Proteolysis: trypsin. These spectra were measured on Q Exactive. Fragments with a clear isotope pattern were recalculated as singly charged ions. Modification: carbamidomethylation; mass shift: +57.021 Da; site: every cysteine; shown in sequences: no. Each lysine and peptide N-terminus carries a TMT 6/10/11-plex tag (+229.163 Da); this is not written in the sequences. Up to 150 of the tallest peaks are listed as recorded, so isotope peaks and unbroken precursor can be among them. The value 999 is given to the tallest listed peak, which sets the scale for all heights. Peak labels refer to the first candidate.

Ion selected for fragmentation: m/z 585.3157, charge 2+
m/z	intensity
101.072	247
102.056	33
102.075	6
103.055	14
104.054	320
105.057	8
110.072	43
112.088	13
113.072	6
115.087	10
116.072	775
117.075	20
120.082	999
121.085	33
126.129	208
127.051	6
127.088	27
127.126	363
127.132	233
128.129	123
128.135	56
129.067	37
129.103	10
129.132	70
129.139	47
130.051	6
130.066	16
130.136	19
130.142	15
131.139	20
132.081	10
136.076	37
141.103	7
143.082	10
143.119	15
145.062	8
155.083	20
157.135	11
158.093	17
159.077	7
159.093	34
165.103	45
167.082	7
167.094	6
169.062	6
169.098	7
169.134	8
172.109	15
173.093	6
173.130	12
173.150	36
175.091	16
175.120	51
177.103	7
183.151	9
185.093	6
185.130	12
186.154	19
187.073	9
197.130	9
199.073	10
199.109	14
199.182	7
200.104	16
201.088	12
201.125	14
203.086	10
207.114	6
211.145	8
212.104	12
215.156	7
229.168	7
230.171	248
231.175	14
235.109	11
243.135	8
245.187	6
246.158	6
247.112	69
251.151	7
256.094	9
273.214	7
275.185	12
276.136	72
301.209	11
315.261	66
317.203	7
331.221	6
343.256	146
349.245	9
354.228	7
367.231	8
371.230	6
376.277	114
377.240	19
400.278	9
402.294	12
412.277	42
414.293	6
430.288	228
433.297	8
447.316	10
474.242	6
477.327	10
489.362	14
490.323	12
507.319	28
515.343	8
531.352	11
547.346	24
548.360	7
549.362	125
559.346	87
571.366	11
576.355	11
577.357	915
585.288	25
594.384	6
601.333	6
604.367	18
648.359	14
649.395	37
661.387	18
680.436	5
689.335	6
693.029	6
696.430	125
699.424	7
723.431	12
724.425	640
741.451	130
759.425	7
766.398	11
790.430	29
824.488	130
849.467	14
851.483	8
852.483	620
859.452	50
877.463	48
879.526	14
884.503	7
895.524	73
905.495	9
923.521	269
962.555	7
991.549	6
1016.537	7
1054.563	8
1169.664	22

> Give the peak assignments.
101.072 -> imm. Q | 102.075 -> imm. Q isotope | 104.054 -> imm. M | 105.057 -> imm. M isotope | 116.072 -> y1 | 117.075 -> y1 isotope | 120.082 -> imm. F | 121.085 -> imm. F isotope | 126.129 -> reporter | 127.126 -> reporter | 127.132 -> reporter | 128.129 -> reporter | 128.135 -> reporter | 129.132 -> reporter | 129.139 -> reporter | 130.136 -> reporter | 130.142 -> reporter | 131.139 -> reporter | 172.109 -> internal QA-CO | 175.091 -> internal AM-CO | 200.104 -> internal QA | 203.086 -> internal AM | 207.114 -> internal SF-CO | 230.171 -> tag ion | 231.175 -> tag ion isotope | 235.109 -> internal SF | 247.112 -> y2 | 276.136 -> internal FQ | 315.261 -> a1 | 343.256 -> b1 | 402.294 -> a2 | 412.277 -> b2-H2O | 430.288 -> b2 | 549.362 -> a3 | 559.346 -> b3-H2O | 577.357 -> b3 | 696.430 -> a4 | 724.425 -> b4 | 824.488 -> a5 | 852.483 -> b5 | 895.524 -> a6 | 923.521 -> b6 | 1054.563 -> b7

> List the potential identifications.
LSFFQAMP, 99%